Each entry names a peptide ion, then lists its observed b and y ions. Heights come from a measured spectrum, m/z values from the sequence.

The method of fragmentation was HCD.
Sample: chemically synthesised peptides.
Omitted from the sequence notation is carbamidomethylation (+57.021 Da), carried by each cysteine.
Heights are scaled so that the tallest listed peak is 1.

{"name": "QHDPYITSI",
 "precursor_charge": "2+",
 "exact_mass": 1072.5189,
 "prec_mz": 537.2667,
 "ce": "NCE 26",
 "msms": [[132.102,0.26,"y1"],[219.134,1.00,"y2"],[266.125,0.06,"b2"],[320.182,0.32,"y3"],[321.138,0.03,"b5²⁺"],[377.680,0.06,"b6²⁺"],[381.152,0.19,"b3"],[428.203,0.08,"b7²⁺"],[471.719,0.02,"b8²⁺"],[641.268,0.36,"b5"],[754.352,0.62,"b6"],[855.400,0.39,"b7"],[942.432,0.13,"b8"]]}

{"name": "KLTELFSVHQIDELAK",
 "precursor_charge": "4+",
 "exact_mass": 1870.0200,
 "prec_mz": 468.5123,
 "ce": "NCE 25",
 "msms": [[147.113,0.10,"y1"],[218.150,0.06,"y2"],[236.642,0.02,"b4²⁺"],[242.186,0.05,"b2"],[331.234,0.02,"y3"],[343.234,0.03,"b3"],[380.540,0.02,"y10³⁺"],[410.234,0.01,"b7²⁺"],[429.563,0.13,"y11³⁺"],[459.768,0.02,"b8²⁺"],[460.277,0.06,"y4"],[472.277,0.47,"b4"],[477.256,0.37,"y8²⁺"],[526.790,0.18,"y9²⁺"],[570.306,1.00,"y10²⁺"],[575.304,0.08,"y5"],[585.361,0.47,"b5"],[592.327,0.02,"b10²⁺"],[643.841,0.85,"y11²⁺"],[688.388,0.08,"y6"],[700.383,0.04,"y12²⁺"],[706.383,0.01,"b12²⁺"],[732.429,0.02,"b6"],[816.446,0.12,"y7"],[953.505,0.05,"y8"]]}

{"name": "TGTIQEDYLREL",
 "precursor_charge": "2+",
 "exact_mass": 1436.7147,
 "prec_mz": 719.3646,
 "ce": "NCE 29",
 "msms": [[132.102,0.02,"y1"],[159.076,0.16,"b2"],[260.124,0.72,"b3"],[373.208,0.12,"b4"],[417.246,0.32,"y3"],[501.267,0.07,"b5"],[530.330,0.20,"y4"],[533.264,0.07,"y8²⁺"],[589.296,0.03,"b10²⁺"],[589.806,0.07,"y9²⁺"],[630.309,0.03,"b6"],[640.330,0.02,"y10²⁺"],[653.817,0.05,"b11²⁺"],[693.393,0.29,"y5"],[745.336,0.02,"b7"],[808.420,0.38,"y6"],[908.400,0.01,"b8"],[937.463,0.69,"y7"],[1065.521,1.00,"y8"],[1177.585,0.03,"b10"],[1178.605,0.22,"y9"],[1279.653,0.04,"y10"],[1336.674,0.02,"y11"]]}